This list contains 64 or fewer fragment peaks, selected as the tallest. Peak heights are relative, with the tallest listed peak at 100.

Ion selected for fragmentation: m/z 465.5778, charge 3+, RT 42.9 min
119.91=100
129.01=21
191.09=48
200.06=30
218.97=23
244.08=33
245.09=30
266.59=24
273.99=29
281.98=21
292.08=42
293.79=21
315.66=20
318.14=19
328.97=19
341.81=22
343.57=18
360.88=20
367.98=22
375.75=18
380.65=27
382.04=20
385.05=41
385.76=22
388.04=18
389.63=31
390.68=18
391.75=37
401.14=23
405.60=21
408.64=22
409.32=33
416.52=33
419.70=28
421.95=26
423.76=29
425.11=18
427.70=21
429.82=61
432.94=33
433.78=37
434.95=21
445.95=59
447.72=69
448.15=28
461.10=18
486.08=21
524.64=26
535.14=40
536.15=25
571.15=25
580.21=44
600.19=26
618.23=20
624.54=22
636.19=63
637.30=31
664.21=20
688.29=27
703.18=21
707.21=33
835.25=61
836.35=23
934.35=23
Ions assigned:
119.91 imm. F
129.01 y1-18
191.09 y3^2 or a2
218.97 b2
244.08 y2
380.65 y8-18^2 or b8^2
389.63 y8^2
416.52 y13^3
461.10 b4
524.64 y11^2
535.14 y5
600.19 b6-17
618.23 y6-18
624.54 y13^2 or b13^2
636.19 y6
637.30 y6 isotope
688.29 b7
707.21 y7
835.25 y9
836.35 y9 isotope
934.35 y10
Hits:
1. FAQNVGAATGPHPK - 99%
Modified residues: none
Elemental formula: C62H95N19O18
Calculated monoisotopic mass: 1393.7102 Da
Precursor mass error: +0.9 ppm
Backbone bonds with an ion: 10 of 13
Species: Cupriavidus necator

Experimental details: The sample analysed here came from Cupriavidus necator H16. Sample conditions: strain: H16 (ATCC 17699); material: cell pellet; medium: defined minimal medium DSM 55 modified. Cleaved with trypsin. The experiment used Orbitrap Fusion Lumos as its mass spectrometer. Low-resolution MS/MS; allow 0.5 m/z on fragment masses.